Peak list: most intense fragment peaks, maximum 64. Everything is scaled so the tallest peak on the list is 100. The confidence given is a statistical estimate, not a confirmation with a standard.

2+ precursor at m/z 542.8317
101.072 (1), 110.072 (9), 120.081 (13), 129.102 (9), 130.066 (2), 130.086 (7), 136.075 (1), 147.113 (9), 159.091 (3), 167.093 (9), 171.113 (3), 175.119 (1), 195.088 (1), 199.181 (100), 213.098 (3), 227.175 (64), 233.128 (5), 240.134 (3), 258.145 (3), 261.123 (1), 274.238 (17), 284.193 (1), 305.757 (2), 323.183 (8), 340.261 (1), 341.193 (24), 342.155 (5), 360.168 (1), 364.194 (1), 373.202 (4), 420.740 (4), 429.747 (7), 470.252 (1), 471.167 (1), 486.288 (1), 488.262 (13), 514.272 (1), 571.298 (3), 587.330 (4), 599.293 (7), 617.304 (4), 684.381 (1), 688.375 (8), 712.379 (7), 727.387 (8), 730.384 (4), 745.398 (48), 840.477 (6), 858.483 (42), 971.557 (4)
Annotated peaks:
- imm(H), 110.07
- imm(F), 120.08
- y1-H2O, 129.10
- y1-NH3, 130.09
- y1, 147.11
- int. IG, 171.11
- a2, 199.18
- b2, 227.18
- int. GTV-H2O, 240.13
- int. GTV, 258.15
- y2-H2O, 323.18
- b3, 340.26
- y2, 341.19
- int. FH[Carbamidomethyl], 342.16
- y6-H2O++, 364.19
- y6++, 373.20
- y7-H2O++, 420.74
- y7++, 429.75
- y3-H2O, 470.25
- y8++, 486.29
- y3, 488.26
- y4, 587.33
- y5, 688.38
- y6-H2O, 727.39
- y6, 745.40
- y7-H2O, 840.48
- y7, 858.48
Ranking:
#1 LLIGTVFH[Carbamidomethyl]K - low
#2 ILIGTVFH[Carbamidomethyl]K - low

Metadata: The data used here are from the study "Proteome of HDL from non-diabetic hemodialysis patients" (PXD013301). Sampled organism(s): Homo sapiens. Sample details: material: HDL from plasma; clinical group: hemodialysis, non-diabetic. Proteolysis: trypsin. Spectrometer: Q Exactive.